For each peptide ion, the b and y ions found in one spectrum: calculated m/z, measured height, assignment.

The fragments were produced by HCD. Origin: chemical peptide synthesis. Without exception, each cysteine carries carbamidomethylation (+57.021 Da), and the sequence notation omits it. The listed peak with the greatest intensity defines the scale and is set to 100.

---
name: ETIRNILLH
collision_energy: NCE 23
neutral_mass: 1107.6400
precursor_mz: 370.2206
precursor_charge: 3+
data:
  156.077: 100  # y1
  191.626: 3  # y3²⁺
  231.098: 1  # b2
  248.168: 7  # y4²⁺
  269.161: 53  # y2
  382.245: 81  # y3
  383.240: 63  # y6²⁺
  439.782: 34  # y7²⁺
  490.306: 12  # y8²⁺
  495.329: 6  # y4
  609.372: 7  # y5
  614.326: 3  # b5

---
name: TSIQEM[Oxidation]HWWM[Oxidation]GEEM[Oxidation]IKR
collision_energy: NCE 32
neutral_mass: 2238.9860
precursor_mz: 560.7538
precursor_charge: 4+
data:
  175.119: 72  # y1
  189.087: 100  # b2
  282.170: 9  # y4²⁺
  302.171: 6  # b3
  303.214: 18  # y2
  346.692: 21  # y5²⁺
  411.213: 7  # y6²⁺
  416.298: 14  # y3
  430.230: 6  # b4
  439.724: 20  # y7²⁺
  512.236: 18  # y11³⁺
  513.241: 36  # y8²⁺
  563.333: 19  # y4
  604.262: 28  # y13³⁺
  606.281: 34  # y9²⁺
  646.948: 47  # y14³⁺
  684.643: 37  # y15³⁺
  692.376: 36  # y5
  713.653: 15  # y16³⁺
  767.850: 31  # y11²⁺
  821.419: 17  # y6
  841.368: 20  # y12²⁺
  843.367: 5  # b7
  878.440: 59  # y7
  905.889: 31  # y13²⁺
  969.918: 18  # y14²⁺
  1025.475: 13  # y8
  1026.460: 7  # y15²⁺
  1211.555: 8  # y9

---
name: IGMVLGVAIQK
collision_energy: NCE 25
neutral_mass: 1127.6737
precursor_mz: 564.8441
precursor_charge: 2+
data:
  147.113: 6  # y1
  171.113: 9  # b2
  275.171: 7  # y2
  302.153: 37  # b3
  364.737: 1  # y7²⁺
  388.255: 6  # y3
  401.222: 41  # b4
  414.271: 2  # y8²⁺
  459.293: 15  # y4
  479.791: 9  # y9²⁺
  508.302: 1  # y10²⁺
  514.306: 16  # b5
  558.361: 10  # y5
  571.327: 4  # b6
  615.382: 99  # y6
  670.396: 4  # b7
  728.466: 100  # y7
  741.433: 3  # b8
  827.535: 37  # y8
  854.517: 2  # b9
  958.575: 11  # y9
  982.575: 2  # b10
  1015.597: 34  # y10